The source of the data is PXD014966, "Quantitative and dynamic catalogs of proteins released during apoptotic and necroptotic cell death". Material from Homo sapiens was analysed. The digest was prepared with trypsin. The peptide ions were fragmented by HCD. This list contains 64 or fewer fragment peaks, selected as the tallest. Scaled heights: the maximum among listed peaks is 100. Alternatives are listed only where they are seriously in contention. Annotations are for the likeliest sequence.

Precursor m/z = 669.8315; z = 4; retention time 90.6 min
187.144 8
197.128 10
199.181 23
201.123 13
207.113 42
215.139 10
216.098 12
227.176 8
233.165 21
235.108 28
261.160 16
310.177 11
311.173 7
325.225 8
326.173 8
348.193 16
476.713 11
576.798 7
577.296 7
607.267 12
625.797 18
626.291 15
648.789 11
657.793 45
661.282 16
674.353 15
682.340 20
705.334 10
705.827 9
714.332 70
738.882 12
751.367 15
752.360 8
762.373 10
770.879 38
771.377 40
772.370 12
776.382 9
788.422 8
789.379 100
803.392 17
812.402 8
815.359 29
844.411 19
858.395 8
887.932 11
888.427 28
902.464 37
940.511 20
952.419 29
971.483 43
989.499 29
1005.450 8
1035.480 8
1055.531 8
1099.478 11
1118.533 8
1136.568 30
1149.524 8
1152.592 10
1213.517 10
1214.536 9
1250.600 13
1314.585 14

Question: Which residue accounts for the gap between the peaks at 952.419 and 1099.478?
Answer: Subtraction gives 147.059, which matches the residue mass of phenylalanine (F) (147.068).

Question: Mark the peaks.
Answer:
310.177  y2
815.359  y6
952.419  y7
476.713  y7^2+
1099.478  y8
1213.517  y9
607.267  y9^2+
1314.585  y10
657.793  y10^2+
714.332  y11^2+
770.879  y12^2+
844.411  y13^2+
887.932  y14^2+
325.225  b3
674.353  b6
789.379  b7
902.464  b8
989.499  b9
1136.568  b10
751.367  y6-64
888.427  y7-64
625.797  y10-64^2+
648.789  y10-18^2+
682.340  y11-64^2+
705.334  y11-18^2+
705.827  y11-17^2+
738.882  y12-64^2+
762.373  y12-17^2+
771.377  b7-18
971.483  b9-18
1118.533  b10-18
187.144  internal IT-28
197.128  internal PV
199.181  internal LI-28
201.123  internal IS
207.113  internal SF-28
215.139  internal IT
216.098  internal TN
227.176  internal LI
233.165  internal FL-28
235.108  internal SF
261.160  internal FL
326.173  internal PVE
348.193  internal ISF
661.282  internal PVEGYD

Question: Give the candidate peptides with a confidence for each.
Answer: KPVEGYDISFLITNFHTEQM[Oxidation]YK [99%]

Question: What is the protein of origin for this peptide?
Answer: Actin-related protein 2/3 complex subunit 4 (ARPC4, P59998), residues 107 to 128.

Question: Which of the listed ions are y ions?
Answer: y2, y6, y7, y8, y9, y10, y11, y12, y13 and y14.

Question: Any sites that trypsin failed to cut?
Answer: Zero missed sites.